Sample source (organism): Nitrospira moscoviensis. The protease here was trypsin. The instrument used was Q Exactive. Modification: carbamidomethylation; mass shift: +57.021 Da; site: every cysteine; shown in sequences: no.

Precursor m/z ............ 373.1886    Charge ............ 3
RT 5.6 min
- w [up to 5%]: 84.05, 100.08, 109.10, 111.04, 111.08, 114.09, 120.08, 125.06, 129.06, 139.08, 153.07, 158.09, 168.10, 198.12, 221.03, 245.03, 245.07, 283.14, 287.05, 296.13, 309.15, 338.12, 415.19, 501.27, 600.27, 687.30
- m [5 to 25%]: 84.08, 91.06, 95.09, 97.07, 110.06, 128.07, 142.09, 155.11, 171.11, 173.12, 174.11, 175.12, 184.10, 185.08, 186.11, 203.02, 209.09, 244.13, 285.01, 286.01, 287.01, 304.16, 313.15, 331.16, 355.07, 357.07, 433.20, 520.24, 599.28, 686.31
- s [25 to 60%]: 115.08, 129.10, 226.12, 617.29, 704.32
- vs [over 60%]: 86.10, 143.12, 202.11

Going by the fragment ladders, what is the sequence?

Precursor neutral mass is 1116.544 Da (m/z 373.1886, charge state 3+).

y series from the C-terminal end, starting value H2O + H+ (19.018):
y1 175.12: +156.10 = R
y2 304.16: +129.04 = E
y3 433.20: +129.04 = E
y4 520.24: +87.04 = S
y5 617.29: +97.05 = P
y6 704.32: +87.03 = S
Spacing between the final y ion and MH+: 413.23 = an unassigned stretch

From the N-terminus, the b series, with one proton (1.007) as its origin:
b2 171.11: +170.10 = a gap consistent with A + V, or G + L/I
b 501.27: +330.16 = an unassigned stretch

Between the cleavages of b 171.11 and y 704.32, by the precursor mass: 243.13 = a gap consistent with D + K, or R + S

Together the steps give {170.10}{243.13}SPSEER, with each open stretch written as its mass.

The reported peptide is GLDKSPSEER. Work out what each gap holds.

GL accounts for the 170.10 gap (calc. 170.106).
DK accounts for the 243.13 gap (calc. 243.122).
Its calculated mass is 1116.541 Da, and the precursor gives 1116.544.

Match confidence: firm
Peak annotations: [(143.12, "a2"), (86.10, "Imm-L/I"), (617.29, "y5"), (704.32, "y6"), (175.12, "y1"), (304.16, "y2"), (84.08, "Imm-K-NH3"), (171.11, "b2"), (520.24, "y4"), (331.16, "DKS internal"), (313.15, "DKS-H2O internal"), (433.20, "y3"), (686.31, "y6-H2O"), (599.28, "y5-H2O"), (158.09, "y1-NH3"), (501.27, "b5"), (309.15, "y5²⁺"), (84.05, "Imm-E-H2O"), (415.19, "y3-H2O")]